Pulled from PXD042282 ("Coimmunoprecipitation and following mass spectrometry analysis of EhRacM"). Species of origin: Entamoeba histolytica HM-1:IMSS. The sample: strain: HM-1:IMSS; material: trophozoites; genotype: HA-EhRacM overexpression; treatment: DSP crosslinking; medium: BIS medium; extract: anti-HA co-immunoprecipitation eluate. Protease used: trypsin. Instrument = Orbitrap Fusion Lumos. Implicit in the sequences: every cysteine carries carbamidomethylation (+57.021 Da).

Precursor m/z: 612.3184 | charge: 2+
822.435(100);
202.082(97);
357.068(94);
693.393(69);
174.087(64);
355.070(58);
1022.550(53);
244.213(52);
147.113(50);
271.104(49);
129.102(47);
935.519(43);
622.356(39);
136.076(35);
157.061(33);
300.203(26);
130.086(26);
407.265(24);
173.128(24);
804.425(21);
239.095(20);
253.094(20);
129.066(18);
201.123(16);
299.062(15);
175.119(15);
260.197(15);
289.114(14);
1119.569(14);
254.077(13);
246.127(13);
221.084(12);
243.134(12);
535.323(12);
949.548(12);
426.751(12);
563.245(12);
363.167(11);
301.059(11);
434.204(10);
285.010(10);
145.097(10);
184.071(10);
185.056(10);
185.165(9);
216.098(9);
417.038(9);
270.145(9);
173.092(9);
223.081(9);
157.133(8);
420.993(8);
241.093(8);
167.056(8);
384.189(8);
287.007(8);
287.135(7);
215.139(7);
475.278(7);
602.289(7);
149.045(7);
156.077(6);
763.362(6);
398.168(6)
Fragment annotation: 822.44 [y7]; 202.08 [b2]; 693.39 [y6]; 174.09 [a2]; 1022.55 [y9]; 147.11 [y1]; 271.10 [b3-H2O]; 129.10 [y1-H2O]; 935.52 [y8]; 622.36 [y5]; 130.09 [y1-NH3]; 407.27 [y3]; 173.13 [int(SL-CO)]; 804.43 [y7-H2O]; 201.12 [int(SL)]; 260.20 [y2]; 289.11 [b3]; 243.13 [int(LE)]; 535.32 [y4]; 363.17 [int(SQF)]; 434.20 [int(ASQF)]; 184.07 [b2-H2O]; 185.06 [b2-NH3]; 216.10 [int(SQ)]; 384.19 [b4-H2O]; 287.14 [int(ASQ)]; 215.14 [int(LE-CO)]
Assignment: NSSLEASQFIK (99%)
Elemental formula: C53H86N14O19
Explained intensity: 57%
Bond coverage: 9 of 10
Observed mass: 1222.622 Da